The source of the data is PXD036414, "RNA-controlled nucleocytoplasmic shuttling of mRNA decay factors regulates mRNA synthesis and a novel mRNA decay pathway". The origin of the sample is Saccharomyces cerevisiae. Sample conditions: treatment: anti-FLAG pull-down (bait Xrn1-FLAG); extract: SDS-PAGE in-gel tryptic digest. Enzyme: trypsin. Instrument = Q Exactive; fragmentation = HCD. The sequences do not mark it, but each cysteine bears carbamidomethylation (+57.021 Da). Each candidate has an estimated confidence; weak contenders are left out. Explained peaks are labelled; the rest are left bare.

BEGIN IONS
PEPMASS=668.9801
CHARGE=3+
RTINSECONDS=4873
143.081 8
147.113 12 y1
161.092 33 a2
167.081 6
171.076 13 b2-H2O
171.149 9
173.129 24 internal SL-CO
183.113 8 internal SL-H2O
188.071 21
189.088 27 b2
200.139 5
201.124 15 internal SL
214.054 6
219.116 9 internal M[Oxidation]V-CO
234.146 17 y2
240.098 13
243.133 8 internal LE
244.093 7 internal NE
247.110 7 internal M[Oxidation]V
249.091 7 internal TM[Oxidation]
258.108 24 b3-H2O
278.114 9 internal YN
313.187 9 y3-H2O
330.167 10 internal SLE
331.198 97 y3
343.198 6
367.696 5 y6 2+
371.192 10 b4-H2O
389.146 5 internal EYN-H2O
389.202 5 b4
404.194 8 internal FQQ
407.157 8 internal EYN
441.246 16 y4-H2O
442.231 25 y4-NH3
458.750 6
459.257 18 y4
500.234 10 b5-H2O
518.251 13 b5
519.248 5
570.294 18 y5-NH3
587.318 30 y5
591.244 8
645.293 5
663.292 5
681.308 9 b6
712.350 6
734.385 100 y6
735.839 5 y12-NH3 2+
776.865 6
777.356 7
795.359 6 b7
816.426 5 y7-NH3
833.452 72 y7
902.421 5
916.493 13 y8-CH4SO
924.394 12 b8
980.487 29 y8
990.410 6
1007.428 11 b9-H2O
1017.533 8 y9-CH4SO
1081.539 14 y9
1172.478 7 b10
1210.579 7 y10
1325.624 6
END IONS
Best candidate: TSSLEYNETM[Oxidation]VFQQPSK (99%)
Mods: oxidation on M10
Elemental formula: C86H133N21O32S
Calculated monoisotopic mass: 2003.9146 Da
Error: +1.9 ppm
Cleavages seen: 14 of 16
Protein's organism: Saccharomyces cerevisiae
Measured neutral mass: 2003.918 Da